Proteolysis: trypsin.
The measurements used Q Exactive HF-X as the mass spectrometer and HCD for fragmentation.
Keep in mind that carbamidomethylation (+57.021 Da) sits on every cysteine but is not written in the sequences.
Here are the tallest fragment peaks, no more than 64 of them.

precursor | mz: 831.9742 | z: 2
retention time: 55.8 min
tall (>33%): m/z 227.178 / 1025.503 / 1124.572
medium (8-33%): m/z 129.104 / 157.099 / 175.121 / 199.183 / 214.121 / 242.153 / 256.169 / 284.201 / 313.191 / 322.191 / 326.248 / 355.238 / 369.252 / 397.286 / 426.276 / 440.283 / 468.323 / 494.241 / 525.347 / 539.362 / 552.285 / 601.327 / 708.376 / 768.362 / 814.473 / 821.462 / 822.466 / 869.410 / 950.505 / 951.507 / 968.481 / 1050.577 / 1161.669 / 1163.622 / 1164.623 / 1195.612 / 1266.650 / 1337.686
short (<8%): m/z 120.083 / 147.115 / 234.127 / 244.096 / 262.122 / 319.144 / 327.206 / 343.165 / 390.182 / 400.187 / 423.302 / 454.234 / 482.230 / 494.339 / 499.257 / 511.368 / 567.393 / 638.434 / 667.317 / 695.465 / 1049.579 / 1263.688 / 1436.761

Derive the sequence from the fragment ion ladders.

In neutral form, the 2+ precursor at m/z 831.9742 has a mass of 1661.934 Da.

The y ions, taken from the C-terminus, build up from water plus a proton (19.018):
y1 175.121: +156.103 = R
y? 552.285: +377.164 = unidentified residues
y? 667.317: +115.032 = D
y? 768.362: +101.045 = T
y? 869.410: +101.048 = T
y? 968.481: +99.071 = V
y? 1025.503: +57.022 = G
y? 1124.572: +99.069 = V
y? 1195.612: +71.040 = A
y? 1266.650: +71.038 = A
y? 1337.686: +71.036 = A
y? 1436.761: +99.075 = V
Between the last y ion and the whole peptide (MH+): 226.18 = maybe L/I + L/I

Reading from the N-terminal end, the b series starts at a proton (1.007):
b2 227.178: +226.171 = maybe L/I + L/I
b3 326.248: +99.070 = V
b4 397.286: +71.038 = A
b5 468.323: +71.037 = A
b6 539.362: +71.039 = A
b7 638.434: +99.072 = V

Sequence with mass gaps: {226.171}VAAAVGVTTD{377.164}R.

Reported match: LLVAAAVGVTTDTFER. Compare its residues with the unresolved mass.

Gap 226.171 -> LL (226.168)
Gap 377.164 -> TFE (377.159)
The peptide's calculated mass is 1661.899 Da.

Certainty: fairly confident
Interpreted peaks:
mz,ion
120.083,immonium F
129.104,internal VG-CO
157.099,internal VG
175.121,y1
199.183,a2
214.121,internal AAA
227.178,b2
242.153,internal VAA
256.169,internal VGV
284.201,internal LVA
313.191,internal VAAA
326.248,b3
327.206,internal AVGV
355.238,internal LVAA
397.286,b4
468.323,b5
511.368,a6
539.362,b6
552.285,y4
638.434,b7
667.317,y5
768.362,y6
869.410,y7
968.481,y8
1025.503,y9
1124.572,y10
1195.612,y11
1266.650,y12
1337.686,y13
1436.761,y14
Probably co-isolated: NFGALGYLVKPLDEK, 2+, precursor 832.47. Ions: y1 147.115, b2 262.122, b3 319.144, b4 390.182, y5 601.327, y10 1161.669